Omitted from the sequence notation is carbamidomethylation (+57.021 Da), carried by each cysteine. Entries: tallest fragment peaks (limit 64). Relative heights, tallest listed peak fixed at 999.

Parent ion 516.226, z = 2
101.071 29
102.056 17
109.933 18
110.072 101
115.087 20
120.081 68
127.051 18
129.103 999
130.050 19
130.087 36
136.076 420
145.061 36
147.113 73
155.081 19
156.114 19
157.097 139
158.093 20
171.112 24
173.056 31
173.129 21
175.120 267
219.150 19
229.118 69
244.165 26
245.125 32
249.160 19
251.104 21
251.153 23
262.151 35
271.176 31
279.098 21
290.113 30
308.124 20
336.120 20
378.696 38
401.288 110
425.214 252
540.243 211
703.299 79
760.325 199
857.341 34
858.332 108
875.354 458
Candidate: GVDGYDYSR
Confidence: high
Chemical formula: C44H62N12O17
Explained intensity: 80%
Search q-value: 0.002
Protein match: Angiotensin-converting enzyme 2 (ACE2, Q9BYF1)
Position in protein: 211-219
Organism: Homo sapiens
Cleavage: one end was not made by the enzyme
Stretches of unproven order: G1-V2
Explained peaks: y1 = 175.120, y2 = 262.151, y3 = 425.214, y4 = 540.243, y5 = 703.299, y6 = 760.325, y7 = 875.354, b2 = 157.097, b8 = 857.341, y1-NH3 = 158.093, y2-NH3 = 245.125, y7-NH3 = 858.332, a2 = 129.103, internal-DG-CO = 145.061, internal-DG = 173.056, internal-YS = 251.104, internal-YD = 279.098, internal-DGY = 336.120, Imm-Y = 136.076

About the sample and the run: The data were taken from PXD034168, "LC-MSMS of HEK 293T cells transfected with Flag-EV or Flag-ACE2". The sample derives from Homo sapiens. Recorded for this sample: strain: HEK293T; material: cell lysate; genotype: Flag-ACE2 overexpression; treatment: bait: Flag-ACE2; extract: anti-FLAG M2 immunoprecipitation, whole gel lane. Enzyme used for proteolysis: trypsin. Fragmentation was carried out by HCD, with Q Exactive HF as the instrument.